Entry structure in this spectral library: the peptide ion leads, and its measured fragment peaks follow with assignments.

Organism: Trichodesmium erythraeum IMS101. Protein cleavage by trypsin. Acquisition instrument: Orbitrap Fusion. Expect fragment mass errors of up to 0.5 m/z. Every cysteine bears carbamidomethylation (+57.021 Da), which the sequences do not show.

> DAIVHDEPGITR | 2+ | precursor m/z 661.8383
132.01	239	?
170.95	230	?
175.04	237	y(1)
187.09	346	b(2)
216.14	282	?
226.17	241	?
270.06	274	?
272.15	250	a(3)
300.16	530	b(3)
317.35	252	?
318.20	235	?
330.14	252	?
354.03	216	?
369.13	226	?
412.87	367	?
427.26	232	?
456.15	244	?
462.67	424	y(8)^2
463.17	677	?
467.19	241	?
468.92	320	?
495.82	332	?
512.23	376	y(9)^2
518.08	304	?
531.17	272	?
536.62	678	?
541.12	505	?
543.31	737	y(5)
544.20	392	?
545.67	219	?
548.19	295	?
558.27	240	?
600.25	293	?
621.30	342	?
628.21	320	?
630.44	318	?
633.16	458	?
654.26	355	?
658.66	687	?
672.29	469	y(6)
692.28	828	?
703.75	216	?
727.47	519	?
728.28	334	?
735.34	278	?
746.31	254	?
787.36	999	y(7)
792.54	239	?
817.30	471	?
821.23	498	?
830.30	213	?
831.40	332	?
832.43	262	?
838.42	333	?
856.45	217	?
859.24	334	?
889.73	217	?
924.42	695	y(8)
925.37	800	?
971.44	586	?
973.52	339	?
1023.54	679	y(9)
1036.44	268	?
1042.53	251	?
Match probability: 99%

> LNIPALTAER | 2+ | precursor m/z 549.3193
136.08	30	?
141.03	18	?
156.96	15	?
157.98	12	?
158.95	18	?
169.06	34	?
173.17	11	?
175.08	48	y(1)
183.05	45	?
185.03	10	?
200.10	58	a(2)
200.94	13	?
211.08	70	b(2)-NH3
227.76	16	?
228.12	486	b(2)
229.09	63	?
235.08	47	?
236.01	20	?
263.11	21	?
282.12	32	?
282.92	11	?
286.12	13	?
296.13	30	?
304.14	11	?
338.17	11	?
339.12	13	?
341.12	13	?
365.12	12	?
375.21	19	?
379.11	29	y(7)^2
379.72	17	?
383.16	18	?
436.18	18	?
457.18	13	?
476.17	53	y(4)
477.15	12	y(4) M+1
545.21	12	?
571.24	13	?
583.23	14	?
589.23	119	y(5)
590.24	31	y(5) M+1
620.22	21	?
621.19	17	?
660.31	93	y(6)
661.26	33	y(6) M+1
697.23	12	?
713.33	22	?
719.32	12	?
720.22	13	?
722.30	11	?
739.34	16	?
740.26	37	y(7)-NH3
757.34	999	y(7)
757.86	16	?
758.31	339	?
758.82	14	?
759.30	42	?
832.37	11	?
833.30	32	?
853.45	12	?
861.23	11	?
870.36	65	y(8)
871.39	37	y(8) M+1
984.40	14	?
Match probability: 99%

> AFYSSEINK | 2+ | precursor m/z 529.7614
128.71	132	?
129.07	533	y(1)-H2O
130.16	286	?
136.05	893	imm Y
137.31	115	?
147.07	279	y(1)
157.02	116	?
175.09	172	?
183.06	180	?
191.08	999	a(2)
192.06	123	?
214.02	235	?
219.03	207	b(2)
234.12	302	?
261.17	538	y(2)
270.06	154	?
283.12	474	?
297.05	118	?
310.08	237	?
326.14	291	?
343.15	293	?
357.01	143	?
374.18	166	y(3)
383.12	126	?
390.15	116	?
399.11	138	?
409.10	118	?
429.17	222	?
431.15	126	?
449.13	184	?
450.15	135	?
452.20	122	?
467.18	175	?
503.24	131	y(4)
508.22	159	?
525.25	350	?
526.28	188	?
527.17	124	?
538.24	120	b(5)-H2O
553.29	335	?
554.27	122	?
562.21	125	?
570.29	217	?
585.28	116	?
588.81	141	?
590.30	288	y(5)
591.28	118	y(5) M+1
600.23	120	?
617.26	136	?
618.25	244	?
632.23	137	?
635.31	354	?
636.28	161	?
664.35	129	?
677.28	768	y(6)
678.26	264	y(6) M+1
681.38	346	?
723.34	121	?
747.27	245	?
748.27	126	?
799.33	135	?
822.24	163	?
840.33	601	y(7)
841.36	393	y(7) M+1
Match probability: 99%